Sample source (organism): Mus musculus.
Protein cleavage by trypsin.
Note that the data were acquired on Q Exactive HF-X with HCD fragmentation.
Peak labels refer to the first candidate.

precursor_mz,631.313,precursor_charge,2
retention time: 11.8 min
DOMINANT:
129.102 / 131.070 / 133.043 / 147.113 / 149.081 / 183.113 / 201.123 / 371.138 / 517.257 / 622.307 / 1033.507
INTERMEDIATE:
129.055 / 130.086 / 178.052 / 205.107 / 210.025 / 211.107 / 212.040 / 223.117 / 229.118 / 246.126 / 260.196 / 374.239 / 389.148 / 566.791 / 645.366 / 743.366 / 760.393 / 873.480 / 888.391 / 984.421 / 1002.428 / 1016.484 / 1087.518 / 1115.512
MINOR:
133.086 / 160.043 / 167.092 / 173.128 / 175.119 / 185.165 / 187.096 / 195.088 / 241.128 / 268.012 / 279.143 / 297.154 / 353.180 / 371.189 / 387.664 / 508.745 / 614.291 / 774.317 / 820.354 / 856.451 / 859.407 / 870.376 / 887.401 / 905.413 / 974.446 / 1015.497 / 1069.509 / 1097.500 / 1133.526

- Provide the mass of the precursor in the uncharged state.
  It comes to 1260.611 Da, via (m/z − 1.00728) × 2.

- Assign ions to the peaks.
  [(147.113, "y1 +K"), (260.196, "y2 +L"), (374.239, "y3 +N"), (645.366, "y5 +RD"), (760.393, "y6 +D"), (873.480, "y7 +I"), (1033.507, "y8 +C[+57.0215]"), (517.257, "y8^2"), (566.791, "y9^2 +V"), (229.118, "b2 +EV"), (389.148, "b3 +C[+57.0215]"), (888.391, "b7"), (1002.428, "b8 +N"), (1115.512, "b9 +L"), (129.102, "y1-H2O"), (130.086, "y1-NH3"), (743.366, "y6-NH3"), (856.451, "y7-NH3"), (1015.497, "y8-H2O"), (1016.484, "y8-NH3"), (508.745, "y8-NH3^2"), (211.107, "b2-H2O"), (371.138, "b3-H2O"), (870.376, "b7-H2O"), (984.421, "b8-H2O"), (1097.500, "b9-H2O"), (201.123, "a2"), (1087.518, "a9"), (622.307, "prec-H2O^2"), (133.043, "Imm-C(cam)")]

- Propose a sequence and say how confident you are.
  EVC[+57.0215]IDRDNLK
How sure: 99%